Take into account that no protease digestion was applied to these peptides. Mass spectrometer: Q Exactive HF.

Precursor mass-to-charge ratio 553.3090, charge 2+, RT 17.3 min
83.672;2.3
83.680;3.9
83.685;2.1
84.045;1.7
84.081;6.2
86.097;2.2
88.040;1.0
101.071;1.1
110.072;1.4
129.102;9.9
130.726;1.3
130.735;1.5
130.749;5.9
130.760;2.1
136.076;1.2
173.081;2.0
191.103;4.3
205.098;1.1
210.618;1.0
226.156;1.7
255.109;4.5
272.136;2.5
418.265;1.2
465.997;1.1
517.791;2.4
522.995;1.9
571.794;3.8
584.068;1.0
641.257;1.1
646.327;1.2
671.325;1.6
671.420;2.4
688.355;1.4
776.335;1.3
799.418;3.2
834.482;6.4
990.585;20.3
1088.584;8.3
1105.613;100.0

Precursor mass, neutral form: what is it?
In daltons, 1104.603, from (m/z − 1.00728) × 2.

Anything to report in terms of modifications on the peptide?
No modifications to list.

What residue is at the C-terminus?
Alanine, A.

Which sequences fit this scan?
{"DRYPRKVTA": "high, 99%"}

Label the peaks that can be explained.
K-NH3 immonium	84.08
a1	88.04
Y immonium	136.08
y2	191.10
b2-NH3	255.11
b2	272.14
y4	418.27
b5-NH3	671.33
y6	671.42
b5	688.36
b6-NH3	799.42
y7	834.48
y8	990.59
prec	1105.61

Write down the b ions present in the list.
b2 and b5.

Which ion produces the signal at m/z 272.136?
That peak, m/z 272.136, is b2: the first 2 residues (DR), charge 1+.